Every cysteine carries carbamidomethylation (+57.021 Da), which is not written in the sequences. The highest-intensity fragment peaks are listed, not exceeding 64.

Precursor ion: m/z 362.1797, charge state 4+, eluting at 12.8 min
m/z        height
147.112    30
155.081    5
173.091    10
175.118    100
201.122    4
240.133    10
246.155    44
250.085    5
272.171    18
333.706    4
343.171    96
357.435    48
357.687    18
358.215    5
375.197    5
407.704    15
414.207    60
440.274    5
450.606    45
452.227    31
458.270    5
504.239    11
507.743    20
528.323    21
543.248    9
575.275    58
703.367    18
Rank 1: RAN[Deamidated]AEAEKAEEAR
Est. probability: 98%
Elemental formula: C57H96N20O24
Calculated mass: 1444.6906 Da
Intensity explained: 67%
Order not fixed by the main ion series: R1-N3, A6-E7
What each peak is: 175.12: y1 | 343.17: b3 | 414.21: b4 | 575.28: y5 | 246.16: y2 | 452.23: y8^2 | 507.74: y9-H2O^2 | 703.37: y6 | 407.70: y7-H2O^2 | 504.24: y4 | 543.25: b5 | 375.20: y3

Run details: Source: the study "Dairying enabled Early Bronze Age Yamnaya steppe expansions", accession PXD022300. Sample conditions: organism: Homo sapiens; material: dental calculus (ancient). Protease used: trypsin. Data were collected on Q Exactive HF.